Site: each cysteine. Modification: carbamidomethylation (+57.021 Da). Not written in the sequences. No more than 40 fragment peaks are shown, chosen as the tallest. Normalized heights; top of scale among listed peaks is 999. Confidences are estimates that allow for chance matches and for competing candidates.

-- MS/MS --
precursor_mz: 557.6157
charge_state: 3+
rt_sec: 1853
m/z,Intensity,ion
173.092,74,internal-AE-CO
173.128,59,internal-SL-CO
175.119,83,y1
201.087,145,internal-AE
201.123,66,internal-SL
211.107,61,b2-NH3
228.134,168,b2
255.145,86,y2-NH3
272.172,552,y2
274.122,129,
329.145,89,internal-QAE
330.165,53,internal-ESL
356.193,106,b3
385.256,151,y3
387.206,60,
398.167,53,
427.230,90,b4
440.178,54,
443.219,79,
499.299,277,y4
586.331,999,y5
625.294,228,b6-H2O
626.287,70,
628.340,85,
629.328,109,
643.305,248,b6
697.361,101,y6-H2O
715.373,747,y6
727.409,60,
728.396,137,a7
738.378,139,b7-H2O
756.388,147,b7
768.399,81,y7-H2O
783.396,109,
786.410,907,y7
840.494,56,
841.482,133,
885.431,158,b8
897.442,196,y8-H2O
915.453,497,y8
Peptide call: VQQAESLEAESNLPR, near certain, 99%
PTMs: none | Chemical formula: C69H115N21O27 | Precursor mass error: -1.1 ppm | Share of listed intensity explained: 87% | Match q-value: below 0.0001 | Source protein: Transcription factor SOX-11 (SOX11, P35716) | Species: Homo sapiens | Precursor neutral mass: 1669.825 Da | Stretches of unproven order: V1-Q2, E5-S6

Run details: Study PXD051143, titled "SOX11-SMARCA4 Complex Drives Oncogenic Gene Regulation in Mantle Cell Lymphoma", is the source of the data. Origin (species): Homo sapiens. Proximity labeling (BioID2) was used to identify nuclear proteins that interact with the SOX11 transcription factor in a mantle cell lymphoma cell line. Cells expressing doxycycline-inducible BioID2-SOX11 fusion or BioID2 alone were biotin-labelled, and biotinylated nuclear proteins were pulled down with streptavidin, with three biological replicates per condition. Experimental condition: strain: JVM2; material: nuclear protein extract; genotype: BioID2-SOX11 fusion; treatment: doxycycline 0.1 ug/mL and biotin 50 uM; time: 24 h; extract: streptavidin pull-down of biotinylated proteins. The sample was digested using trypsin. Acquired on Orbitrap Fusion Lumos with HCD.